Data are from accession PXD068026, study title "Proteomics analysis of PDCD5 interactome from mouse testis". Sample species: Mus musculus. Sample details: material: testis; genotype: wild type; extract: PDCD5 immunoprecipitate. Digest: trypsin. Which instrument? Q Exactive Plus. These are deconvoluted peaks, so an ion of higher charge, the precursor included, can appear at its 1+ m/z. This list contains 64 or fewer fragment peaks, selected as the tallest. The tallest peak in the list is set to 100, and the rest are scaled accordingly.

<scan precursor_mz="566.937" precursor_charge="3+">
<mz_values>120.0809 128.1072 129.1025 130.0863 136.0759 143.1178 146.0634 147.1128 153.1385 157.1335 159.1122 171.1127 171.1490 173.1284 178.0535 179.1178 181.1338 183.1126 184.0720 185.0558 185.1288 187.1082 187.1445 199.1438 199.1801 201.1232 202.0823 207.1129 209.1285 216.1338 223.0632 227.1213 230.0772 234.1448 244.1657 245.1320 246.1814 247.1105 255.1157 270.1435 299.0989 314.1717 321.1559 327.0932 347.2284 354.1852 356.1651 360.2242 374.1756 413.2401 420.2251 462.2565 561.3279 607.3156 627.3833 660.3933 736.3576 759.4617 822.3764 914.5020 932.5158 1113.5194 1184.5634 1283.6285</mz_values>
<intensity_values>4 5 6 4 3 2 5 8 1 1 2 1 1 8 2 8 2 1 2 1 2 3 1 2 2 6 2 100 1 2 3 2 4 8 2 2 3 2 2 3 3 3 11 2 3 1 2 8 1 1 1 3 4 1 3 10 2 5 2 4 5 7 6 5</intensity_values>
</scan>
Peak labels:
147.1128 y1 +K
234.1448 y2 +S
347.2284 y3 +L
607.3156 y5 +ME
1113.5194 y11
1184.5634 y12 +A
1283.6285 y13 +V
230.0772 b2 +ND
129.1025 y1-H2O
130.0863 y1-NH3
216.1338 y2-H2O
299.0989 b3-H2O
202.0823 a2
Plausible peptides: {"NDSVVAGGGAIEMELSK with a sodium ion in place of a proton (+21.982 Da) (unlocalised)": "good"}
Source protein: T-complex protein 1 subunit eta (Cct7, P80313)
Residues: 402-418
Taxon: Mus musculus
Observed mass: 1697.789 Da